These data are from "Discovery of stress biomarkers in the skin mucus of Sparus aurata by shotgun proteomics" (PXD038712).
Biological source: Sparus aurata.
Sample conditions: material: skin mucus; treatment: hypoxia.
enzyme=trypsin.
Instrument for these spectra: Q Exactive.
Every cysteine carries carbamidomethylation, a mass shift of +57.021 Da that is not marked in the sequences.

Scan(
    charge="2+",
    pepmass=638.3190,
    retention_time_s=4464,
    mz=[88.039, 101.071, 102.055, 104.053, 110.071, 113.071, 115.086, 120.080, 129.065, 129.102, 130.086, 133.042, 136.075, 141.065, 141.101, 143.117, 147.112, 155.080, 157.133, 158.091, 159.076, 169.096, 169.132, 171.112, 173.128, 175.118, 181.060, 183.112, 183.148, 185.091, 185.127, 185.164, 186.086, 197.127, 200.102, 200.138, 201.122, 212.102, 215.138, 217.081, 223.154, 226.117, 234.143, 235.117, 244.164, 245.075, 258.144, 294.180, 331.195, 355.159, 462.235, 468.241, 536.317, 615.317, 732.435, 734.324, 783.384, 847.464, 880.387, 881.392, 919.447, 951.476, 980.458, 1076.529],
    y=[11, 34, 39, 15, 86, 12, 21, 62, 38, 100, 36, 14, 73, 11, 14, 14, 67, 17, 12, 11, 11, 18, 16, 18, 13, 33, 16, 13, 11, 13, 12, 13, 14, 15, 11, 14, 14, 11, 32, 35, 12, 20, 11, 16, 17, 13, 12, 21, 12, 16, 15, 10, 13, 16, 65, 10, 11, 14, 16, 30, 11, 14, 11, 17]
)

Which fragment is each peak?
88.039 = imm D, 101.071 = a2, 120.080 = imm F, 129.065 = b2, 158.091 = y1-NH3, 175.118 = y1, 186.086 = internal GAG, 200.102 = b3, 536.317 = y4, 732.435 = y6, 847.464 = y7, 1076.529 = y10

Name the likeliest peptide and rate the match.
AGAGGDDPVTFIR, probability 0.99